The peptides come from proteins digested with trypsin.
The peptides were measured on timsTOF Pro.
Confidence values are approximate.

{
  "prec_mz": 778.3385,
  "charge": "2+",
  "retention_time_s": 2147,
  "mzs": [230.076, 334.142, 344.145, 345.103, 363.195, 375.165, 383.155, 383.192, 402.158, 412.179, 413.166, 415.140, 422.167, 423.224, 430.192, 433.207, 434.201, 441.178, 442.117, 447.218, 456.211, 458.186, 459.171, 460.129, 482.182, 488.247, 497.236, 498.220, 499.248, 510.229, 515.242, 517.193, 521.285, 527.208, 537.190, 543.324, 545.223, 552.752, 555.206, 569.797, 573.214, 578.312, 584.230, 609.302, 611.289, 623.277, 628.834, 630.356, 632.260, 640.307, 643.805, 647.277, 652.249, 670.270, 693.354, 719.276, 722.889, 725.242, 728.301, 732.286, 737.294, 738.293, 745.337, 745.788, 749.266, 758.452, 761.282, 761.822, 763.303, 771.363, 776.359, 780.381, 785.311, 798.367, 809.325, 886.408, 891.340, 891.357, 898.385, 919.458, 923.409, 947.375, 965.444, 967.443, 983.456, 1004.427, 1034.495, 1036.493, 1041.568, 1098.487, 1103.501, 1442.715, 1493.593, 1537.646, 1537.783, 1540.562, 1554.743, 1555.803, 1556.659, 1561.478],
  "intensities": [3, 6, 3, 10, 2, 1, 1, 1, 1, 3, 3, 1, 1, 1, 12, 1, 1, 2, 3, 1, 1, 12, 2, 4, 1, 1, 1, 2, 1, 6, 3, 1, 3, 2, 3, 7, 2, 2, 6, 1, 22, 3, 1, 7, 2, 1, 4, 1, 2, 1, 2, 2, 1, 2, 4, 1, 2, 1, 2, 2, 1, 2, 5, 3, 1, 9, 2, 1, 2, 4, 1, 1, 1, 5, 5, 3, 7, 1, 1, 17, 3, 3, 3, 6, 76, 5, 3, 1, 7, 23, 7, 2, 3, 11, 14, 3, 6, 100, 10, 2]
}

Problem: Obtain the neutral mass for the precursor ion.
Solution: M = (m/z − 1.00728) × 2 = 1554.662 Da.

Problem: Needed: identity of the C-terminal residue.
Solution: R, arginine.

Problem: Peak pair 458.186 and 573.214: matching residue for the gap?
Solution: The distance between the peaks is 115.028, which fits the residue mass of aspartate (D), 115.027.

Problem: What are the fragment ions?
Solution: y8+ at 983.46, y9+ at 1098.49, b6+ at 573.21, y8-CH4SO+ at 919.46, a5+ at 430.19, b5+ at 458.19, b4+ at 345.10, y5+ at 609.30, y4+ at 510.23, b6-H2O+ at 555.21, internal VM(+15.99)S at 334.14, internal DDL at 344.15, y7+ at 886.41, y8-H2O+ at 965.44, b9+ at 947.38, b3+ at 230.08, internal DDLD at 459.17, y3+ at 363.20, b7+ at 670.27, b7-H2O+ at 652.25, internal PNY at 375.17

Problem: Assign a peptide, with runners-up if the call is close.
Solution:
1. GGDDLDPNYVM(+15.99)STR: 99%

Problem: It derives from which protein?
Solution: creatine kinase (ckmb, A0A6P6QXY2, Carassius auratus), residues 116 to 129; it is shared, with other genes numbering 2.